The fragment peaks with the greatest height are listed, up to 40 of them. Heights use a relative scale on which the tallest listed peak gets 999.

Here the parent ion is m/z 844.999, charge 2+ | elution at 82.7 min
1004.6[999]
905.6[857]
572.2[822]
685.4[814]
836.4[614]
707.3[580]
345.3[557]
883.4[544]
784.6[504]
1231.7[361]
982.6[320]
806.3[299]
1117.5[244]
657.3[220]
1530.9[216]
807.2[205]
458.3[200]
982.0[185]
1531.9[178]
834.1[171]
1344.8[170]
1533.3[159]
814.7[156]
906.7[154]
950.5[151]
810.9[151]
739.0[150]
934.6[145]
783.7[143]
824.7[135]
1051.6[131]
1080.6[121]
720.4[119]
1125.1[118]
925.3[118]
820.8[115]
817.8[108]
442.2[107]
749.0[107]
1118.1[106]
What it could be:
1. (+229.16)-DLNIVVVSVAGAFR - 0.99
Modified residues: a TMT 6/10/11-plex tag on the N-terminus | Cleavages seen: 7 of 13
Marked peaks:
1004.6[999] y10+
905.6[857] y9+
572.2[822] b3+
685.4[814] b4+
836.4[614] parent-H2O++
707.3[580] y7+
345.3[557] b1+
883.4[544] b6+
784.6[504] b5+
1231.7[361] y12+
982.6[320] b7+
806.3[299] y8+
1117.5[244] y11+
657.3[220] a4+
1530.9[216] none
807.2[205] none
458.3[200] b2+
982.0[185] none
1531.9[178] none
834.1[171] none
1344.8[170] y13+
1533.3[159] none
814.7[156] none
906.7[154] y9+ isotope
950.5[151] none
810.9[151] none
739.0[150] none
934.6[145] none
783.7[143] none
824.7[135] none
1051.6[131] b8-H2O+
1080.6[121] none
720.4[119] none
1125.1[118] none
925.3[118] none
820.8[115] none
817.8[108] none
442.2[107] none
749.0[107] none
1118.1[106] none

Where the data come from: Organisms in this study: Homo sapiens and Mus musculus. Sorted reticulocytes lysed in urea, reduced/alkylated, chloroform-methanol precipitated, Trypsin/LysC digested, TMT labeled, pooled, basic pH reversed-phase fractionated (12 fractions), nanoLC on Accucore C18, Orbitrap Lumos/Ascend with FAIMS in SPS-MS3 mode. The peptides result from digestion with trypsin. Fragmentation type: CID. Fragment tolerance: 0.5 m/z.